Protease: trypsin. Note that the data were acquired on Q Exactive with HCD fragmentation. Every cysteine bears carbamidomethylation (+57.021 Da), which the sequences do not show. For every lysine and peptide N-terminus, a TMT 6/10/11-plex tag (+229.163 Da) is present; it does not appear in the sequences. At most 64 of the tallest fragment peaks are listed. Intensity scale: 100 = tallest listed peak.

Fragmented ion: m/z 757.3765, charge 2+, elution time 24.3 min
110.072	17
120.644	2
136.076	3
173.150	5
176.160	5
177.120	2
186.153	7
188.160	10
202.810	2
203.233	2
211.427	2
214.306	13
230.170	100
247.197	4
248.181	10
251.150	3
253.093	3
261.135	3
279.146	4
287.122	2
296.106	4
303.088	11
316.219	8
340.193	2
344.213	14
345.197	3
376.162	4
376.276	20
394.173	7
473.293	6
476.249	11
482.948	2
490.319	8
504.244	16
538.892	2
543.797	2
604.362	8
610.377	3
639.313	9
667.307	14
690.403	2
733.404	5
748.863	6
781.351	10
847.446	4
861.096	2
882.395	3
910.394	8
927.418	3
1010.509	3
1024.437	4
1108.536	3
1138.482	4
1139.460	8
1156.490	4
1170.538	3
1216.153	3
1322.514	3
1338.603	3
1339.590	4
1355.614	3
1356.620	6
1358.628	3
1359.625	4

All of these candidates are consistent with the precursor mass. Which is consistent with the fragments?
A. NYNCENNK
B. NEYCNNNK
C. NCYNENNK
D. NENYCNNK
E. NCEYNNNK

C
Per candidate, the matched b and y ions number 11 for A, 8 for B, 14 for C, 8 for D and 10 for E.

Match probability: 99%
Peak annotations:
* 136.08 = immonium Y
* 230.17 = whole tag
* 316.22 = a1
* 344.21 = b1
* 376.28 = y1
* 473.29 = y2-17
* 476.25 = a2
* 490.32 = y2
* 504.24 = b2
* 604.36 = y3
* 639.31 = a3
* 667.31 = b3
* 733.40 = y4
* 748.86 = parent-17^2
* 781.35 = b4
* 847.45 = y5
* 882.40 = a5
* 910.39 = b5
* 1010.51 = y6
* 1024.44 = b6
* 1138.48 = b7
* 1170.54 = y7